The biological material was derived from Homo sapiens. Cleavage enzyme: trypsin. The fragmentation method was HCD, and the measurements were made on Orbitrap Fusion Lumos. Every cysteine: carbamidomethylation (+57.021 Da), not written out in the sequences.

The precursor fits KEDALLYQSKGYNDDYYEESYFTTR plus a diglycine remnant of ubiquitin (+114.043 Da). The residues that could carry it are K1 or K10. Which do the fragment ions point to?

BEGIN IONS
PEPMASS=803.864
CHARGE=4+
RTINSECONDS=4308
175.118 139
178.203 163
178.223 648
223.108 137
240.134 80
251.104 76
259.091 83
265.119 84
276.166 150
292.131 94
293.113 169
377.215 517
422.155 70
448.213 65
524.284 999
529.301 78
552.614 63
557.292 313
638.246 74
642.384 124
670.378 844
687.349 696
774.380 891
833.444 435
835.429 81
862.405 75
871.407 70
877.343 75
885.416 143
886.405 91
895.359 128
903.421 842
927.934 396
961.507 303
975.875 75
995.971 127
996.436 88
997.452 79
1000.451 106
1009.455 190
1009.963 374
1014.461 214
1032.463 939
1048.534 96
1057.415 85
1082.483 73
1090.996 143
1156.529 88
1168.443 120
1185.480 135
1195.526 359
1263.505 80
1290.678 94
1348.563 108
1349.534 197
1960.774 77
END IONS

On the basis of b5 at 557.292, b6 at 670.378 and b7 at 833.444, the site that fits is K10, not K1. site: K10 | peptide: KEDALLYQSK(gg)GYNDDYYEESYFTTR.

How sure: confident
Peaks accounted for: y4 (524.284), y8 (1032.463), y6 (774.380), b6 (670.378), y7 (903.421), y5 (687.349), y3 (377.215), b7 (833.444), b15++ (927.934), b16++ isotope (1009.963), y9 (1195.526), b5 (557.292), b8 (961.507), y8-H2O (1014.461), b16++ (1009.455), internal YE (293.113), y2 (276.166), y7-H2O (885.416), b17++ (1090.996), y1 (175.118), internal SY-CO (223.108), a6 (642.384), b16-H2O++ (1000.451), b9 (1048.534), b10 (1290.678), internal YQ (292.131), y7-NH3 (886.405), internal YE-CO (265.119), internal EE (259.091), b2-H2O (240.134), a5 (529.301), internal SY (251.104), b17-NH3++ (1082.483), internal YEE (422.155)